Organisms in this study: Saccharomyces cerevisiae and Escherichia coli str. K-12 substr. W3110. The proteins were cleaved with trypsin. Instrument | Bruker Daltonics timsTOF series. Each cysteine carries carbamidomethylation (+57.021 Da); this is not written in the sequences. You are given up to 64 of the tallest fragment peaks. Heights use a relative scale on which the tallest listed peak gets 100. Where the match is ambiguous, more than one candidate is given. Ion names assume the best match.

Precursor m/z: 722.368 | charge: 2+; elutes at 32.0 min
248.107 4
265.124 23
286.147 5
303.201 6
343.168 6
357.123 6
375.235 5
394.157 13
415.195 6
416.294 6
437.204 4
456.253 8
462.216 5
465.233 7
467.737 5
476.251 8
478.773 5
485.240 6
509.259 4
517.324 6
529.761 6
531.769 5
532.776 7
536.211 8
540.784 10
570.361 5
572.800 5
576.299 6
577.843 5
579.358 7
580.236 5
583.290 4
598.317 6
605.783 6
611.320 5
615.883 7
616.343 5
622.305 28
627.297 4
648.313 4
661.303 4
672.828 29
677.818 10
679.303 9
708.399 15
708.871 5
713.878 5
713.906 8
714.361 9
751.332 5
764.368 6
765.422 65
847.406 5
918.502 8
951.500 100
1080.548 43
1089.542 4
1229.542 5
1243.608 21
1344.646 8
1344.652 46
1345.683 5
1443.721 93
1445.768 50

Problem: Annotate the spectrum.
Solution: {"y3": 416.294, "y4": 579.358, "y5": 708.399, "y6": 765.422, "y7": 951.500, "y7++": 476.251, "y8": 1080.548, "y9": 1243.608, "y9++": 622.305, "y10": 1344.652, "y10++": 672.828, "b5": 679.303, "y7-NH3++": 467.737, "y8-H2O++": 531.769, "b5-H2O": 661.303, "precursor": 1443.721, "int(TYE)": 394.157, "int(YEWG)": 536.211, "int(TYEW)": 580.236}

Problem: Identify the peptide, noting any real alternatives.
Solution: {"VTYEWGEYLKR": 0.99}

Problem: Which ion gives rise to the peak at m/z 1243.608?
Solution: mz=1243.608; ion=y9; description=the last 9 residues (YEWGEYLKR), charge 1+

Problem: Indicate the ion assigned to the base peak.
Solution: Ion y7 is the peak at m/z 951.500: the last 7 residues (WGEYLKR), charge 1+.